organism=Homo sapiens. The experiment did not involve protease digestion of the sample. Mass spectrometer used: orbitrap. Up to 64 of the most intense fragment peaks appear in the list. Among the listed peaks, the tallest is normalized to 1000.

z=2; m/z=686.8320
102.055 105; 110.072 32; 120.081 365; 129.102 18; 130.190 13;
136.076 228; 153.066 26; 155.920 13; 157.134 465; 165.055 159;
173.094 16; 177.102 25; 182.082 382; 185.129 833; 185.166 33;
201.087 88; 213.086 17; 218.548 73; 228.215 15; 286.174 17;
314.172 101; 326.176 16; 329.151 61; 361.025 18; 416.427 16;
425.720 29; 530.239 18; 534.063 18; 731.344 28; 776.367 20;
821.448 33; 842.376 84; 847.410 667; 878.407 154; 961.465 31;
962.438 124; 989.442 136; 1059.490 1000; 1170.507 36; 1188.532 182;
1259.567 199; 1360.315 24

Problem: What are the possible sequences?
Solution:
  IAEPDARFSGFY - 0.99

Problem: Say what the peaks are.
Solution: 102.055 -> imm. E, 120.081 -> imm. F, 136.076 -> imm. Y, 157.134 -> a2, 173.094 -> internal AE-28, 182.082 -> y1, 185.129 -> b2, 201.087 -> internal AE, 213.086 -> internal PD, 286.174 -> a3, 314.172 -> b3, 329.151 -> y2, 776.367 -> y6, 847.410 -> y7, 962.438 -> y8, 1059.490 -> y9, 1170.507 -> y10-18, 1188.532 -> y10, 1259.567 -> y11

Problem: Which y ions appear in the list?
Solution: y1, y2, y6, y7, y8, y9, y10 and y11.